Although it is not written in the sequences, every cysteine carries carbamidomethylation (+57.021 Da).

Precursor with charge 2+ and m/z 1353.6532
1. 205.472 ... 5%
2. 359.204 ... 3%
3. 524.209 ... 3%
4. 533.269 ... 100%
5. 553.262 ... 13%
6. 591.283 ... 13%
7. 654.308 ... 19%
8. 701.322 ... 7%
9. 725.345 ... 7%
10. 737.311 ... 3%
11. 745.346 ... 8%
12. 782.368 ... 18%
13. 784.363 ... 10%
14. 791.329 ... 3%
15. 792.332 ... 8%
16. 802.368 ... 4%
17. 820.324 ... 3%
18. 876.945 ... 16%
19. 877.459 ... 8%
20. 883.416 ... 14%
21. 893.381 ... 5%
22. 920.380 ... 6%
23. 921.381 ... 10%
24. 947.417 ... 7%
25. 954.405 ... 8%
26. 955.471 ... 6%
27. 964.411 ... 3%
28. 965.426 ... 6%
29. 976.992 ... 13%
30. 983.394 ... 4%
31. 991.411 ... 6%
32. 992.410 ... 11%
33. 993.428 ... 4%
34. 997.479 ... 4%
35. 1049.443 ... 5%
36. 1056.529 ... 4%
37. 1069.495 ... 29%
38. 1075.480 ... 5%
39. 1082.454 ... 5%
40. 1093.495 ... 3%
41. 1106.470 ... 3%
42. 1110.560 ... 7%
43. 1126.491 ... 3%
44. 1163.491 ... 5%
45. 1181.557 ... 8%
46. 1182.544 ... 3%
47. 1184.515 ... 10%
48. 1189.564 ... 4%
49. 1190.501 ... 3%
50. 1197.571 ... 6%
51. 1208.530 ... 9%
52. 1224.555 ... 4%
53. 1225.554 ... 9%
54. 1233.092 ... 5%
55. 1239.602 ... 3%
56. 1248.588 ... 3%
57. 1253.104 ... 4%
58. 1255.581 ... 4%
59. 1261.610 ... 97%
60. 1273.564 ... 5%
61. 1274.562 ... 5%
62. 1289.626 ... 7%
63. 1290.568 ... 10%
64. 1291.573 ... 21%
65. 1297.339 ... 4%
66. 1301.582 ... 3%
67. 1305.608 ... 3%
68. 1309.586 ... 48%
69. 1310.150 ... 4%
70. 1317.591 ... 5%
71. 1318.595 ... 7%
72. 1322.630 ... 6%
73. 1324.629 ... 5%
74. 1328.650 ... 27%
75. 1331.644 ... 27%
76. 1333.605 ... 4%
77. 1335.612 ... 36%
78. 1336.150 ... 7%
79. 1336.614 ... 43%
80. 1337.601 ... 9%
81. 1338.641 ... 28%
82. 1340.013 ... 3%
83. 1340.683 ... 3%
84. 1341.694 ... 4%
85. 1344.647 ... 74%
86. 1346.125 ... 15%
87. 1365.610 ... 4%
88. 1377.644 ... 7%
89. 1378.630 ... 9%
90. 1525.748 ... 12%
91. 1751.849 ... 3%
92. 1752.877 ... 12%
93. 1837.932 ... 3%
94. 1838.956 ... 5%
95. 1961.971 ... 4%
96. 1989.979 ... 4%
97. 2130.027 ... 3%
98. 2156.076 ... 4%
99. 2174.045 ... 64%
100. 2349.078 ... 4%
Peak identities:
  359.204 y3
  533.269 y5
  745.346 y7
  955.471 y9
  1056.529 y10
  1525.748 y15
  1752.877 y17
  876.945 y17^2
  976.992 y19^2
  1197.571 y24^2
  1233.092 y25^2
  1261.610 y26^2
  1310.150 y27^2
  954.405 b11
  1181.557 b13
  1751.849 b19
  1961.971 b21
  2174.045 b23
  1324.629 y13-17
  1253.104 y26-17^2
  1344.647 precursor-18^2
Proposed peptide: SPGAPSAGEAEARPSPSTTPLPDSSPSR (90%)
Formula: C112H180N34O44 | Precursor mass error: +1.0 ppm | Intensity explained: 40% | Cleavages seen: 12 of 27 | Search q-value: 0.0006 | From protein: NHS-like protein 1 (NHSL1, Q5SYE7) | Species: Homo sapiens | Residues the ladder does not order: P5-E9, A10-E11, A12-R13, P14-T18, P20-L21, P22-D23, P26-R28

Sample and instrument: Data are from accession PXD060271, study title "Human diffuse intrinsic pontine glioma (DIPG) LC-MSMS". Species: Homo sapiens. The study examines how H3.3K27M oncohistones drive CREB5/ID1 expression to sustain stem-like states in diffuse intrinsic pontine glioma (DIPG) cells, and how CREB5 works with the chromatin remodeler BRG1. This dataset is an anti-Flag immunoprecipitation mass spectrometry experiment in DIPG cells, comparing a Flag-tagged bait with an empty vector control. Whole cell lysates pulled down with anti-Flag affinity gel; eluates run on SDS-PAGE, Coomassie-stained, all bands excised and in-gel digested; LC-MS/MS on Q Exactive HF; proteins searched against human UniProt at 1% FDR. Sample details: material: cells; extract: anti-Flag immunoprecipitation. The proteins had been digested by trypsin. Acquisition details: instrument Q Exactive HF, fragmentation HCD.